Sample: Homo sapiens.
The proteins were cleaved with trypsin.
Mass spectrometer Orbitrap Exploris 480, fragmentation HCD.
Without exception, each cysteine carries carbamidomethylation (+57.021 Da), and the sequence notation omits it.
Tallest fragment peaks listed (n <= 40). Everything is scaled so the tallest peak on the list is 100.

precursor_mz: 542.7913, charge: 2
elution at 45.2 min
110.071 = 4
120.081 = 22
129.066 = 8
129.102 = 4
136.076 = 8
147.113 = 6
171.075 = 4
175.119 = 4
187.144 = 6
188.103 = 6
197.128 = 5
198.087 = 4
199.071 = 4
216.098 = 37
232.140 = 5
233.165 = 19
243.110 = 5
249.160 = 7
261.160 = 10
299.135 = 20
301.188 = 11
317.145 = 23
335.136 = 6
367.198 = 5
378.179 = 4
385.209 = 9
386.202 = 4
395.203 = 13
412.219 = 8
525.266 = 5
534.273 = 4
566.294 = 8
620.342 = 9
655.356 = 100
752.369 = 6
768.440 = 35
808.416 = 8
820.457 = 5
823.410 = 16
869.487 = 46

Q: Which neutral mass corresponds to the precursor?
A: Neutral mass: 1083.568 Da; formula: (m/z − 1.00728) × 2.

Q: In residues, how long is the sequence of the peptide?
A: 9 residues.

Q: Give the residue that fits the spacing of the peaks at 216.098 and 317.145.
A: That is a gap of 101.047, so it matches threonine (T) (residue mass 101.048).

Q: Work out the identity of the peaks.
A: 120.081: Imm-F, 136.076: Imm-Y, 175.119: y_1, 188.103: a_2, 198.087: b_2-H2O, 199.071: b_2-NH3, 216.098: b_2, 232.140: y_2, 233.165: internal-LF-CO, 261.160: internal-LF, 299.135: b_3-H2O, 317.145: b_3, 378.179: y_3-NH3, 395.203: y_3, 412.219: b_4-H2O, 655.356: y_5, 768.440: y_6, 869.487: y_7

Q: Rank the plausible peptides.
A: TNTILFYGR [0.99]

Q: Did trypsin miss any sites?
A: No missed sites.

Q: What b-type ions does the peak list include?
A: b2 and b3.

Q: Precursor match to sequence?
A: Error -3.0 ppm vs. calculated m/z 542.7929.

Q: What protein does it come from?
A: Serpin B10 (SERPINB10, P48595), residues 385 to 393.